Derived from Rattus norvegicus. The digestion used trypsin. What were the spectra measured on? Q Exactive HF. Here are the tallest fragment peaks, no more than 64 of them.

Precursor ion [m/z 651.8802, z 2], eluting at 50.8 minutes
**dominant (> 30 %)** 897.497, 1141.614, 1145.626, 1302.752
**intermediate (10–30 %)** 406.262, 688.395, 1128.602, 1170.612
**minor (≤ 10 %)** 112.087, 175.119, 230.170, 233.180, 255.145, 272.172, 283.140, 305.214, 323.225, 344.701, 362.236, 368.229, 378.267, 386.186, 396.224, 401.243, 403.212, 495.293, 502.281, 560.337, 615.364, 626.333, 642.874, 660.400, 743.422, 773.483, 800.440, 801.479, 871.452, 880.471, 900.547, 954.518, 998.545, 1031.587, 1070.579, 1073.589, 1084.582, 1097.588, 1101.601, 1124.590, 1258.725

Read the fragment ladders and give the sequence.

Given a precursor m/z of 651.8802 and a charge of 2+, the neutral mass equals 1301.746 Da.

The y ladder begins at 19.018 (water plus a proton) and is read from the C-terminus:
y1 175.119: +156.101 = R
y2 272.172: +97.053 = P
y3 403.212: +131.040 = M
y4 502.281: +99.069 = V
y5 615.364: +113.083 = L/I
y6 743.422: +128.058 = Q
y7 800.440: +57.018 = G
y8 897.497: +97.057 = P
Final y -> MH+: 405.26 = T with the terminal +304.21

With a proton (1.007) as the starting point, the b ladder from the N-terminus reads:
b1 406.262: +405.255 = T with the terminal +304.21
b3 560.337: +154.075 = a gap, perhaps G + P
b4 688.395: +128.058 = Q
b5 801.479: +113.084 = L/I
b6 900.547: +99.068 = V
b7 1031.587: +131.040 = M
(MH+ - H2O) less the final b ion: 253.16 = a gap, perhaps P + R

The match is [TMTpro]-TPGQIVMPR (calculated mass 1301.745 Da). These steps cannot tell L from I.

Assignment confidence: firm, 99%
Marked peaks:
m/z 1302.752: parent
m/z 897.497: y(8)
m/z 406.262: b(1)
m/z 688.395: b(4)
m/z 801.479: b(5)
m/z 255.145: y(2)-NH3
m/z 283.140: int PGQ
m/z 272.172: y(2)
m/z 900.547: b(6)
m/z 396.224: int PGQI
m/z 495.293: int PGQIV
m/z 626.333: int PGQIVM
m/z 378.267: a(1)
m/z 305.214: whole tag
m/z 1031.587: b(7)
m/z 175.119: y(1)
m/z 386.186: y(3)-NH3
m/z 403.212: y(3)
m/z 880.471: y(8)-NH3
m/z 615.364: y(5)
m/z 502.281: y(4)
m/z 642.874: parent-H2O^2
m/z 800.440: y(7)
m/z 743.422: y(6)
m/z 112.087: imm. R-NH3
m/z 660.400: a(4)
m/z 773.483: a(5)
m/z 560.337: b(3)